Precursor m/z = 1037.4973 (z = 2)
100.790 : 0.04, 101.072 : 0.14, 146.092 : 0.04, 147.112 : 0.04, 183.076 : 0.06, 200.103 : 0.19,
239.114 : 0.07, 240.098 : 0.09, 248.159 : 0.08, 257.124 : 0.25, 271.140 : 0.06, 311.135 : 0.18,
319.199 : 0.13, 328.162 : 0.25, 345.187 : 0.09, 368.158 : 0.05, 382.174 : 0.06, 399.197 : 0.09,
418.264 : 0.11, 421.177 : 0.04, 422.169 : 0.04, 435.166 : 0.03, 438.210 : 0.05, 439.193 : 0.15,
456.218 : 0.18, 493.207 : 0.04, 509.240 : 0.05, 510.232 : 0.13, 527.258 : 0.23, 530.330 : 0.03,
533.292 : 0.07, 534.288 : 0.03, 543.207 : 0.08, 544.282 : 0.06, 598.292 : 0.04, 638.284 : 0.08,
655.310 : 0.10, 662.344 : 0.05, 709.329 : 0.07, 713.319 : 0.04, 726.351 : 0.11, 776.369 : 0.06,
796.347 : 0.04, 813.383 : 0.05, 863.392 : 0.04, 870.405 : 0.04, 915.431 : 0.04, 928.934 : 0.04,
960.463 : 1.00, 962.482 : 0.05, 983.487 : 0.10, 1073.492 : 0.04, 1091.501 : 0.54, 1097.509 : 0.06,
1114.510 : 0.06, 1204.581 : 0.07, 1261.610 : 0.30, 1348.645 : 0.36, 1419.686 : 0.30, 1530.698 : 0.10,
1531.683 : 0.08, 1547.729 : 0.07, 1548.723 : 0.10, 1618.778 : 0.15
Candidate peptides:
#1 AQQQAQASGIMPSNEDVATK (near certain, 99%)
Modifications: none
Calculated monoisotopic mass: 2072.9797 Da
Precursor mass error: +0.2 ppm
Backbone bonds with an ion: 17 of 19
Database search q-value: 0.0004
Neutral mass: 2072.980 Da
Cleavage: one end was not made by the enzyme
Matched peaks:
y1: 147.112
y2: 248.159
y3: 319.199
y4: 418.264
y5: 533.292
y6: 662.344
y7: 776.369
y9: 960.463
y10: 1091.501
y11: 1204.581
y12: 1261.610
y13: 1348.645
y14: 1419.686
y15: 1547.729
y16: 1618.778
b2: 200.103
b3: 328.162
b4: 456.218
b5: 527.258
b6: 655.310
b7: 726.351
b8: 813.383
b9: 870.405
b10: 983.487
b11: 1114.510
y10-H2O: 1073.492
y15-NH3: 1530.698
y18-H2O^2: 928.934
b2-NH3: 183.076
b3-NH3: 311.135
b4-H2O: 438.210
b4-NH3: 439.193
b5-H2O: 509.240
b5-NH3: 510.232
b6-NH3: 638.284
b7-NH3: 709.329
b8-NH3: 796.347
b11-NH3: 1097.509
internal QQ: 257.124
internal AQA: 271.140
internal QAQA: 399.197
internal PSNED: 543.207
imm Q: 101.072
y15 iso1: 1548.723

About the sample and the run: The sample was digested using trypsin. Peptides were fragmented with HCD.